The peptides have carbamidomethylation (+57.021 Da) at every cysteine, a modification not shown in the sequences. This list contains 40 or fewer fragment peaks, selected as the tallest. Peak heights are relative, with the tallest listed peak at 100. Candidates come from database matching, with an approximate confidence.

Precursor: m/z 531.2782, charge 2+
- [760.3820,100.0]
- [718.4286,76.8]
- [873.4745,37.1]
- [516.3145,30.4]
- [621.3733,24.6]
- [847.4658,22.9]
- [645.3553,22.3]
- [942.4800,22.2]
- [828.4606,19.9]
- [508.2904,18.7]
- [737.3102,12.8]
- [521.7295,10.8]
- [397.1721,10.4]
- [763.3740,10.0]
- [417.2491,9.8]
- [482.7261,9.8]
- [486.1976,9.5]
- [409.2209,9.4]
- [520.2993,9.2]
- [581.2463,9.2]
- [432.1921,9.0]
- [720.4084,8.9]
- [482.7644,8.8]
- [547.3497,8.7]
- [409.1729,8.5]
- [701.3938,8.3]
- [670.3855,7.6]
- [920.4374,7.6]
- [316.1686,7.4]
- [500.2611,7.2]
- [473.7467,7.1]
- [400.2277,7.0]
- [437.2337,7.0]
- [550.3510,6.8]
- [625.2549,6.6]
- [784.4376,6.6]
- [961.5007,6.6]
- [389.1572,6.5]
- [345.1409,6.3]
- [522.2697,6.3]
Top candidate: TSIN[Deamidated]ELLRD
Confidence: 99%
Chemical formula: C44H76N12O18; Cleavages seen: 4 of 8; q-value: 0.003; From protein: 2,3,4,5-tetrahydropyridine-2,6-dicarboxylate N-succinyltransferase (dapD, Q576T5); Position in protein: 276-284; Taxon: Brucella abortus; Measured neutral mass: 1060.542 Da
Peak assignments: 437.23 [y7(2+)] | 516.31 [y4] | 522.27 [precursor-18(2+)] | 645.36 [y5] | 760.38 [y6] | 873.47 [y7] | 942.48 [y8-18]

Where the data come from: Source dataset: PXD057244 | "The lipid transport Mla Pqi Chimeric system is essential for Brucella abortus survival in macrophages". The sample was prepared from Brucella abortus. Sample conditions: material: cell lysate; extract: Strep-tag affinity pull-down of MpcA (MagStrep XT beads). Digest: trypsin. Data were collected on timsTOF Pro.